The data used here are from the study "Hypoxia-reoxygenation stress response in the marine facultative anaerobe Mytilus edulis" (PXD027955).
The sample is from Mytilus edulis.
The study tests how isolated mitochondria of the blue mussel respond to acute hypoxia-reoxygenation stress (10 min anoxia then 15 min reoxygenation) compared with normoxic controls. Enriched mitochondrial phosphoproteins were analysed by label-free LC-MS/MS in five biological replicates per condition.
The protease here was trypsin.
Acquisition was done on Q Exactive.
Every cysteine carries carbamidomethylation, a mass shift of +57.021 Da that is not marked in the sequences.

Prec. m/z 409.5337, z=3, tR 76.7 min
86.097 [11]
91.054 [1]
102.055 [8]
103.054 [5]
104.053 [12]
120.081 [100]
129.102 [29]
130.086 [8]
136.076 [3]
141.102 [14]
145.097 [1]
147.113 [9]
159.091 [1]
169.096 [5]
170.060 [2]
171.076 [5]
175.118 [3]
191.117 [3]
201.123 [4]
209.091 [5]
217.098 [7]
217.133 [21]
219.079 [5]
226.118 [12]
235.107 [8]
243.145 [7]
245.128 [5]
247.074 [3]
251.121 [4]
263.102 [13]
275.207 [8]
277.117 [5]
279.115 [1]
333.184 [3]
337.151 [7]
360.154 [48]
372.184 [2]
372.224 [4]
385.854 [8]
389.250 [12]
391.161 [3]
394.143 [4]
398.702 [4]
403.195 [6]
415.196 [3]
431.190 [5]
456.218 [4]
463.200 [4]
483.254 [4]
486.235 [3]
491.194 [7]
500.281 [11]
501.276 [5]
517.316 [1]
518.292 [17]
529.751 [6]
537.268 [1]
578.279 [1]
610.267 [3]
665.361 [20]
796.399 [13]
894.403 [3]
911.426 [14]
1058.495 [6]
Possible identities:
1. APFDMFENKK 0.99
Molecular formula: C56H83N13O16S; Mass error: -0.7 ppm; Share of listed intensity explained: 83%; Bonds covered: 9 of 9; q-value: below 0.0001; Organism: Mytilus edulis; Neutral mass: 1225.579 Da
Marked peaks: 102.055 (imm E), 104.053 (imm M), 120.081 (imm F), 129.102 (y1-H2O), 130.086 (y1-NH3), 141.102 (a2), 147.113 (y1), 169.096 (b2), 217.133 (int. PF-CO), 219.079 (int. DM-CO), 235.107 (int. FD-CO), 243.145 (int. NK), 245.128 (int. PF), 247.074 (int. DM), 251.121 (int. MF-CO), 263.102 (int. FD), 275.207 (y2), 277.117 (int. FE), 279.115 (int. MF), 333.184 (y5^2+), 360.154 (int. PFD), 372.184 (int. ENK), 372.224 (y3-NH3), 385.854 (y9^3+), 389.250 (y3), 391.161 (int. FEN), 394.143 (int. FDM), 398.702 (y6^2+), 403.195 (a4), 431.190 (b4), 456.218 (y7^2+), 491.194 (int. PFDM), 500.281 (y4-H2O), 518.292 (y4), 529.751 (y8^2+), 578.279 (y9^2+), 665.361 (y5), 796.399 (y6), 894.403 (y7-NH3), 911.426 (y7), 1058.495 (y8)